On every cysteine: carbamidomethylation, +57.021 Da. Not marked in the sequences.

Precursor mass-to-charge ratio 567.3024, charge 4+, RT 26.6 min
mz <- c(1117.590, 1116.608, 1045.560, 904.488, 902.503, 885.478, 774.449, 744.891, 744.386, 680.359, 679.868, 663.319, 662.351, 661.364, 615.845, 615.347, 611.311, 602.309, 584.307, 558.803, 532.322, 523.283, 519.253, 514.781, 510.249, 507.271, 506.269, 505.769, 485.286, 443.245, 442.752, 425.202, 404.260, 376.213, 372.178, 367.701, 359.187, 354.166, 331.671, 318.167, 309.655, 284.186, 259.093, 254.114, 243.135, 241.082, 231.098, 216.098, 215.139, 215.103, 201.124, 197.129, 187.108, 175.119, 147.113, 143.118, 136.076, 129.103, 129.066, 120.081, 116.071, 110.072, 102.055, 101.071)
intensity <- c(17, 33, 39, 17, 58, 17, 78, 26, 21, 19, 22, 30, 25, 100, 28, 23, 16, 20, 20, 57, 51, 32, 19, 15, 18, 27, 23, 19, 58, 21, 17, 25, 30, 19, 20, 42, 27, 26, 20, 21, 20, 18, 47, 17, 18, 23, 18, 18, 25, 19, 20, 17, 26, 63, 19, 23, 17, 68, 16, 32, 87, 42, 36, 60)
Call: QKHSQAVEELAE(+14.02)QLEQTKR 0.90
Chemical formula: C95H160N30O34
Calculated monoisotopic mass: 2265.1713 Da
Share of listed intensity explained: 67%
Bond coverage: 12 of 18
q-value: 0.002
Taxon: Homo sapiens
Observed mass: 2265.180 Da
Peak annotations: y1 +R = 175.119; y3 +TK = 404.260; y4 +Q = 532.322; y5 +E = 661.364; y6 +L = 774.449; y7 +Q = 902.503; y8 +E(+14.02) = 1045.560; y8^2 = 523.283; y9 +A = 1116.608; y9^2 = 558.803; y10^2 +L = 615.347; y11^2 +E = 679.868; y12^2 +E = 744.386; b6 = 680.359; b9^2 +VEE = 519.253; b11^2 +LA = 611.311; y7-NH3 = 885.478; y7-H2O^2 = 442.752; y7-NH3^2 = 443.245; y8-NH3^2 = 514.781; b2-H2O^2 = 120.081; b3-H2O = 376.213; b6-NH3 = 663.319; b6-H2O^2 = 331.671; b9-H2O^2 = 510.249; b11-H2O^2 = 602.309; a1 = 101.071; internal-AE(+14.02)-CO = 187.108; internal-AE(+14.02) = 215.103; internal-EL-CO = 215.139; internal-SQ = 216.098; internal-EE-CO = 231.098; internal-EE-H2O = 241.082; internal-EL = 243.135; internal-EE = 259.093; internal-EEL-H2O = 354.166; internal-EEL = 372.178; E immonium = 102.055; H immonium = 110.072; y10^2+i = 615.845; y12^2+i = 744.891

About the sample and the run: Sample organism: Homo sapiens. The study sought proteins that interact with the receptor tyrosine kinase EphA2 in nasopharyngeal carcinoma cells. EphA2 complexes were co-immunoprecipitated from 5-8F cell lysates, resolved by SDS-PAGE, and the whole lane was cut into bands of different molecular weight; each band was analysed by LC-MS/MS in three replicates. Sample details: strain: 5-8F nasopharyngeal carcinoma cell line; material: cell lysate; health: nasopharyngeal carcinoma; extract: anti-EphA2 co-immunoprecipitate, SDS-PAGE in-gel tryptic digest. Protease: trypsin. The measurements used Q Exactive as the mass spectrometer and HCD for fragmentation.